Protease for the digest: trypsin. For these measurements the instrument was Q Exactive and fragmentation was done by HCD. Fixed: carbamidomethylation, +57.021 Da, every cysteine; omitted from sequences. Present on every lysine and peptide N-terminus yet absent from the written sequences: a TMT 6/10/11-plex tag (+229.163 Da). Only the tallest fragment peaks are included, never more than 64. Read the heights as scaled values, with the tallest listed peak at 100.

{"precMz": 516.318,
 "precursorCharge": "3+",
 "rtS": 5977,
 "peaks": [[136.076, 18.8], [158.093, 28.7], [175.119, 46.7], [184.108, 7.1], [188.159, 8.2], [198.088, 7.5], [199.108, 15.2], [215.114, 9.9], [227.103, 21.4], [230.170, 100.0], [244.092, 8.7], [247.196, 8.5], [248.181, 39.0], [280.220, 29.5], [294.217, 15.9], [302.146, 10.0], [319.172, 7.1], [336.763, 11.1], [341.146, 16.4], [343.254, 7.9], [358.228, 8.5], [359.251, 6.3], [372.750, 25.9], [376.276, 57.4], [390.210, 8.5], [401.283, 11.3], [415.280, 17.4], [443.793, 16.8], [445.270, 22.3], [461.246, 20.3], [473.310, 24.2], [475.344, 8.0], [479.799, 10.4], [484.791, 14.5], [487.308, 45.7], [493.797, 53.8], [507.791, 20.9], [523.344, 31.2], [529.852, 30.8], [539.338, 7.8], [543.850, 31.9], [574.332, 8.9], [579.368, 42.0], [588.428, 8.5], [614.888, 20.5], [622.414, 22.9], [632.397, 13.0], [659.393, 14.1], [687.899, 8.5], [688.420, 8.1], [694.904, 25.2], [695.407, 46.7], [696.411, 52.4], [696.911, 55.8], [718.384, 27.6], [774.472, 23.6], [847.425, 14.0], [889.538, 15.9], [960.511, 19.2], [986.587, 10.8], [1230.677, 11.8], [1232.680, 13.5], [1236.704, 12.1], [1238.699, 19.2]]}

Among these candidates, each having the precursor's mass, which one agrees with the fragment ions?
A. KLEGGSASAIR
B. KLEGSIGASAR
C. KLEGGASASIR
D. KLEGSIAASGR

Select D (KLEGSIAASGR).

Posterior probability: 99%
Fragment assignments: 175.119 = y1, 319.172 = y3, 390.210 = y4, 461.246 = y5, 574.332 = y6, 718.384 = y8, 847.425 = y9, 960.511 = y10, 294.217 = b1(2+), 415.280 = b3(2+), 443.793 = b4(2+), 487.308 = b5(2+), 543.850 = b6(2+), 579.368 = b7(2+), 614.888 = b8(2+), 158.093 = y1-NH3, 215.114 = y2-NH3, 302.146 = y3-NH3, 230.170 = intact tag